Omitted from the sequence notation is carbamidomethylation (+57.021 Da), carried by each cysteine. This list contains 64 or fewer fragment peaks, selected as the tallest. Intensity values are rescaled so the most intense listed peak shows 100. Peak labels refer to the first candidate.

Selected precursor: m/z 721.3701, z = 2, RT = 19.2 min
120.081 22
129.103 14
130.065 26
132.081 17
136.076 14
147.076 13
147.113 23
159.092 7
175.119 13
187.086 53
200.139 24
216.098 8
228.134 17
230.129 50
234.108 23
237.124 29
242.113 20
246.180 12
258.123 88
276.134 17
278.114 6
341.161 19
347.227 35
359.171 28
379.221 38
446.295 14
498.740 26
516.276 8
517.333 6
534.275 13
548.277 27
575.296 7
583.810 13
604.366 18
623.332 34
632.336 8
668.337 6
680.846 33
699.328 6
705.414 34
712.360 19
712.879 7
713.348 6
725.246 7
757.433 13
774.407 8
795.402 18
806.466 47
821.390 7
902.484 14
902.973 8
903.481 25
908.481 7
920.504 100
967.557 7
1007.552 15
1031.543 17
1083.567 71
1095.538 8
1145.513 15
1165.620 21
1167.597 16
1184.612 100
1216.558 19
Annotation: 147.113 is y1; 246.180 is y2; 347.227 is y3; 446.295 is y4; 517.333 is y5; 604.366 is y6; 705.414 is y7; 806.466 is y8; 920.504 is y9; 1083.567 is y10; 1184.612 is y11; 258.123 is b2; 359.171 is b3; 129.103 is y1-H2O; 902.484 is y9-H2O; 903.481 is y9-NH3; 1167.597 is y11-NH3; 583.810 is y11-H2O 2+; 341.161 is b3-H2O; 230.129 is a2; 712.360 is precursor-H2O 2+; 216.098 is int NT; 278.114 is int YN; 136.076 is Y immonium; 159.092 is W immonium
ID: AWTYNTTSAVTVK
Probability: 0.99
PTMs: none
Backbone bonds with an ion: 11 of 12
Source protein: Large ribosomal subunit protein eL43 (RPL37A, P61513)
Residues: 68-80

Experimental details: The sample was prepared from Homo sapiens. Sample conditions: run type: fraction series; strain: HEK293; material: cells; fraction: 18. Method used for fragmentation: HCD.